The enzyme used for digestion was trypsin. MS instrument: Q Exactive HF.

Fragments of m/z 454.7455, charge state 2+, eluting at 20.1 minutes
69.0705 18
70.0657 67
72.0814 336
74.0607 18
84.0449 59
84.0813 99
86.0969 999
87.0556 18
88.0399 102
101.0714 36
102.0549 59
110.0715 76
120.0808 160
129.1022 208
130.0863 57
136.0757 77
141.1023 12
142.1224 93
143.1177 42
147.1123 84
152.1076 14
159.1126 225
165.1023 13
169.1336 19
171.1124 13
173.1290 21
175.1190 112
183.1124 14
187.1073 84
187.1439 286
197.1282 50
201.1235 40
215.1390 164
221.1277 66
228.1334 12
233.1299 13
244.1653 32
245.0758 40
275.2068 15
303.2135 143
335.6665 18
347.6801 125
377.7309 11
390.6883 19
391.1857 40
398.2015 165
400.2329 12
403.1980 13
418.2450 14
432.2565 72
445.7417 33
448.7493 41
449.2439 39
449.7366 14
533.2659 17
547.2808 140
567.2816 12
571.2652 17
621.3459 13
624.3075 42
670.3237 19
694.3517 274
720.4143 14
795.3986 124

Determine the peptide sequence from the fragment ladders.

Charge 2+ and m/z 454.7455 put the neutral mass of the precursor at 907.476 Da.

For the y series, read from the C-terminus and start from water plus a proton (19.018):
y1 175.1190: +156.1012 = R
y2 303.2135: +128.0945 = K
y3 432.2565: +129.0430 = E
y4 547.2808: +115.0243 = D
y5 694.3517: +147.0709 = F
y6 795.3986: +101.0469 = T
The last y ion falls 113.09 short of MH+, which corresponds to L/I

The match is ITFDEKR (calculated mass 907.476 Da). Telling L from I takes more than these masses.

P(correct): 99%
Fragment matches: 175.1190 = y(1), 303.2135 = y(2), 432.2565 = y(3), 547.2808 = y(4), 694.3517 = y(5), 347.6801 = y(5)^2, 795.3986 = y(6), 398.2015 = y(6)^2, 215.1390 = b(2), 197.1282 = b(2)-H2O, 187.1439 = a(2), 445.7417 = parent-H2O^2, 245.0758 = int. DE, 74.0607 = imm. T, 84.0449 = imm. E-H2O, 84.0813 = imm. K-NH3, 86.0969 = imm. L/I, 88.0399 = imm. D, 102.0549 = imm. E, 120.0808 = imm. F